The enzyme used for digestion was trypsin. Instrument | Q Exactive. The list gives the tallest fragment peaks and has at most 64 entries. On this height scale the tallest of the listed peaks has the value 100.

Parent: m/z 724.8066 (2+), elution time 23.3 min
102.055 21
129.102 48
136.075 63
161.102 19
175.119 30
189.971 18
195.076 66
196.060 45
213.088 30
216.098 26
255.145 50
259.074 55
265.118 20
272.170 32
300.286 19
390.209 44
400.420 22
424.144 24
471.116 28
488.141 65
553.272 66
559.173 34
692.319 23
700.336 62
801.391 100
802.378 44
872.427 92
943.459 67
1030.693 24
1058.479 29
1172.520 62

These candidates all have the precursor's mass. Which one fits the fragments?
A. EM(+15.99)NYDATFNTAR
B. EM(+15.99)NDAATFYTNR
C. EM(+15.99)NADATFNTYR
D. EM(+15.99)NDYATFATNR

B
Ion types: b and y; matched: 3 for A, 9 for B, 7 for C and 5 for D.

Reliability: confident
Peak identities: y1 (175.12), y3 (390.21), y4 (553.27), y5 (700.34), y6 (801.39), y7 (872.43), y8 (943.46), y9 (1058.48), y10 (1172.52), b2-CH4SO (213.09), b2-H2O (259.07), b4-H2O (488.14), b5-H2O (559.17), a1 (102.06), internal TN (216.10), internal YT (265.12), Imm-Y (136.08)